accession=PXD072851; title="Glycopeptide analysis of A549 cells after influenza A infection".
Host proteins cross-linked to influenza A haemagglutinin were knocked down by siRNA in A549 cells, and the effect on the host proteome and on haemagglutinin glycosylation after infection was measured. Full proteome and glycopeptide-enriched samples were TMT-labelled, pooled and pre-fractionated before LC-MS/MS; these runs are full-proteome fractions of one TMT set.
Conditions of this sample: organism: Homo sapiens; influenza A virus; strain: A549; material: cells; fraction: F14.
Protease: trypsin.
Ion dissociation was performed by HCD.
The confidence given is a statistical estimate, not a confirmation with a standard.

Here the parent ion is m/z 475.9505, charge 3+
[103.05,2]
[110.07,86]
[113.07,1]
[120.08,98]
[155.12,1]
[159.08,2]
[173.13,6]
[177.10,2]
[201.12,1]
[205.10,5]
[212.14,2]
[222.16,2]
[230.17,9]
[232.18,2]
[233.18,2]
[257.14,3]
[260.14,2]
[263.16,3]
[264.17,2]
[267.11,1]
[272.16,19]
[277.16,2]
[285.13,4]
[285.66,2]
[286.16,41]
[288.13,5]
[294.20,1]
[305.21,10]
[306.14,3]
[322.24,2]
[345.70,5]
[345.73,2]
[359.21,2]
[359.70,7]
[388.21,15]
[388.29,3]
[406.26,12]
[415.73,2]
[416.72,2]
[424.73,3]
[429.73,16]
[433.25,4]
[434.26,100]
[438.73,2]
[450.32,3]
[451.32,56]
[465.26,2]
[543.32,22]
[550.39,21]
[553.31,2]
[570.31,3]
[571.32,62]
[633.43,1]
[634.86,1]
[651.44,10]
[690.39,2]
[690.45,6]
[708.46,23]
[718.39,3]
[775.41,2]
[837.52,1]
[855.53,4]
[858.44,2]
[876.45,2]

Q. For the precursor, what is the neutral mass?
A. 1424.830 Da; that is (m/z − 1.00728) times 3.

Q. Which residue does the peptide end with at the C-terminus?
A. K, lysine.

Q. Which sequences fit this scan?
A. (tmtpro)-EHFGTVK(tmtpro)
Confidence: 99%

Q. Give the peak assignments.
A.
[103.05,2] n/a
[110.07,86] Imm-H
[113.07,1] n/a
[120.08,98] Imm-F
[155.12,1] n/a
[159.08,2] internal GT
[173.13,6] internal TV-CO
[177.10,2] internal FG-CO
[201.12,1] internal TV
[205.10,5] internal FG
[212.14,2] n/a
[222.16,2] n/a
[230.17,9] n/a
[232.18,2] n/a
[233.18,2] n/a
[257.14,3] internal HF-CO
[260.14,2] n/a
[263.16,3] n/a
[264.17,2] n/a
[267.11,1] n/a
[272.16,19] n/a
[277.16,2] b2-H2O²⁺
[285.13,4] internal HF
[285.66,2] n/a
[286.16,41] b2²⁺
[288.13,5] internal FGT-H2O
[294.20,1] n/a
[305.21,10] whole tag
[306.14,3] internal FGT
[322.24,2] n/a
[345.70,5] n/a
[345.73,2] y4-H2O²⁺
[359.21,2] n/a
[359.70,7] b3²⁺
[388.21,15] b4²⁺
[388.29,3] n/a
[406.26,12] a1
[415.73,2] n/a
[416.72,2] n/a
[424.73,3] n/a
[429.73,16] b5-H2O²⁺
[433.25,4] n/a
[434.26,100] b1
[438.73,2] b5²⁺
[450.32,3] n/a
[451.32,56] y1
[465.26,2] n/a
[543.32,22] a2
[550.39,21] y2
[553.31,2] b2-H2O
[570.31,3] n/a
[571.32,62] b2
[633.43,1] y3-H2O
[634.86,1] n/a
[651.44,10] y3
[690.39,2] a3
[690.45,6] y4-H2O
[708.46,23] y4
[718.39,3] b3
[775.41,2] b4
[837.52,1] y5-H2O
[855.53,4] y5
[858.44,2] b5-H2O
[876.45,2] b5